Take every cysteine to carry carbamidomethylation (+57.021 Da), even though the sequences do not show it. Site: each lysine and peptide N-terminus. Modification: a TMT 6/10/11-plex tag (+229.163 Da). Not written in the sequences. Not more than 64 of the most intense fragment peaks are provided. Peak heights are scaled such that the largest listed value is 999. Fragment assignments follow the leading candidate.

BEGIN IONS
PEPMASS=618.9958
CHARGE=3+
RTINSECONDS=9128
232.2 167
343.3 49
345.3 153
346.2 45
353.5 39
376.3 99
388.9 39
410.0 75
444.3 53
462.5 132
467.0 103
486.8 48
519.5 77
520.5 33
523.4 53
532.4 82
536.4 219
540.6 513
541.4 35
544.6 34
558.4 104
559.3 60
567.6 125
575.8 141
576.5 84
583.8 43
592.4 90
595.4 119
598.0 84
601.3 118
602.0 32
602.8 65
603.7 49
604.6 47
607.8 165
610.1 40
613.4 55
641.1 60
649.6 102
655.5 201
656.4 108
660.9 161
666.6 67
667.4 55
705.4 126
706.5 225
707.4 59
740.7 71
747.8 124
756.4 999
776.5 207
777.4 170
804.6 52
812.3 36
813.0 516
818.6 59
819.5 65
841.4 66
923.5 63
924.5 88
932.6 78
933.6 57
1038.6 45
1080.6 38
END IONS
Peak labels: y2 at 232.2, y3 at 345.3, y4 at 444.3, y5 at 558.4, y6 at 705.4, y7 at 776.5, y7(2+) at 388.9, y8 at 923.5, y8(2+) at 462.5, y9(2+) at 519.5, y10(2+) at 601.3, b1 at 343.3, b4 at 655.5, b5 at 818.6, b6 at 932.6, b6(2+) at 467.0, b7(2+) at 540.6, b8(2+) at 575.8, b9(2+) at 649.6, b10(2+) at 706.5, b4 M+1 at 656.4, b6 M+1 at 933.6
Possible peptides:
1. LPSQYNFAM(+15.99)NVLGR	99%
Mods: oxidation on M9
Matched intensity: 39%
Bond coverage: 10 of 13
Species: Homo sapiens
Observed mass: 1853.966 Da
Stretches of unproven order: P2-Q4, G13-R14

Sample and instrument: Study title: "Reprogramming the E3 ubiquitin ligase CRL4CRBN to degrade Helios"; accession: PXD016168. Species sampled: Homo sapiens. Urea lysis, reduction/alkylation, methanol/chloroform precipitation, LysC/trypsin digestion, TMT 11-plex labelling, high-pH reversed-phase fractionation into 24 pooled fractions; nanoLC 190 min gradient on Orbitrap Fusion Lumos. Experimental condition: run type: fraction series; strain: Jurkat; material: cells; health: T-cell acute lymphoblastic leukemia cell line; time: 4 hours; tmt channels: vehicle (DMSO) x3, ALV1 1 µM, ALV2 1 µM; fraction: 16. Proteolysis: trypsin. MS2 spectra: CID, acquired on Orbitrap Fusion Lumos. Expect fragment mass errors of up to 0.5 m/z.